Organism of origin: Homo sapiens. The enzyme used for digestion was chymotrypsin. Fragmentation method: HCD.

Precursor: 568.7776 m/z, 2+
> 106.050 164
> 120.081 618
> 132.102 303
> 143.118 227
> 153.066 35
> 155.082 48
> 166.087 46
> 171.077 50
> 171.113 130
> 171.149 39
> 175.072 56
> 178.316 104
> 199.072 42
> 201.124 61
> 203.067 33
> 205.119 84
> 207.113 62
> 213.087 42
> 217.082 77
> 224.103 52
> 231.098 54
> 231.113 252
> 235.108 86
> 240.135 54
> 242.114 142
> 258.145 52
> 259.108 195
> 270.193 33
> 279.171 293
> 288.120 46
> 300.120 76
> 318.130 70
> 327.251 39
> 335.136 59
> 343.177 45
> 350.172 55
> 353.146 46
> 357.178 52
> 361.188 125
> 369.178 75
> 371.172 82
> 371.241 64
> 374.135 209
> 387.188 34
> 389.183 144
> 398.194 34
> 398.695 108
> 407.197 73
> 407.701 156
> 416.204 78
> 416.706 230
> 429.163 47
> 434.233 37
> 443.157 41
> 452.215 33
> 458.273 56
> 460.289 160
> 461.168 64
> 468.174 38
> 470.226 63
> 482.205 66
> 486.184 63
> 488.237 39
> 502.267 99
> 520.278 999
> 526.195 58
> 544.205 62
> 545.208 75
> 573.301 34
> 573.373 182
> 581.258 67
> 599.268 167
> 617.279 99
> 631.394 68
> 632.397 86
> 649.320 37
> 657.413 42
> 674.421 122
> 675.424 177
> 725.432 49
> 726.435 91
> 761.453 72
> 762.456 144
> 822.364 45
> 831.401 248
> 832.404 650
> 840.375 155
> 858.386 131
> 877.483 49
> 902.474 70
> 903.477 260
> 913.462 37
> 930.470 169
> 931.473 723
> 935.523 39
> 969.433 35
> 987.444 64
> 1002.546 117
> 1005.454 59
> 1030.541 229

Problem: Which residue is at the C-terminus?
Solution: Leucine or isoleucine, written L/I.

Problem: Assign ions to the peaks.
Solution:
| m/z | ion |
|---|---|
| 120.081 | Imm-F |
| 132.102 | y1 |
| 143.118 | a2 |
| 171.113 | b2 |
| 224.103 | PGS-18 internal |
| 240.135 | b3-18 |
| 242.114 | PGS internal |
| 258.145 | b3 |
| 279.171 | y2 |
| 300.120 | SET-18 internal |
| 318.130 | SET internal |
| 369.178 | b4-18 |
| 387.188 | b4 |
| 389.183 | PGSF internal |
| 470.226 | b5-18 |
| 488.237 | b5 |
| 502.267 | y5-18 |
| 520.278 | y5 |
| 599.268 | b6-18 |
| 617.279 | b6 |
| 649.320 | y6 |
| 840.375 | b9-18 |
| 858.386 | b9 |
| 987.444 | b10-18 |
| 1005.454 | b10 |

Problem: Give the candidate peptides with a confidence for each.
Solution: GLSETEPGSFL (99%)

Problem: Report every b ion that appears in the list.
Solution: b2, b3, b4, b5, b6, b9 and b10.

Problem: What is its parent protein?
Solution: Pepsin A-4 (PGA4, P0DJD7), residues 164 to 174; it is shared, with other genes numbering 3.

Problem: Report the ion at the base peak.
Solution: Identity of m/z 520.278: y5 - the last 5 residues (PGSFL), charge 1+.

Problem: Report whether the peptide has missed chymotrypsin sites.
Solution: 2: after L2 and F10.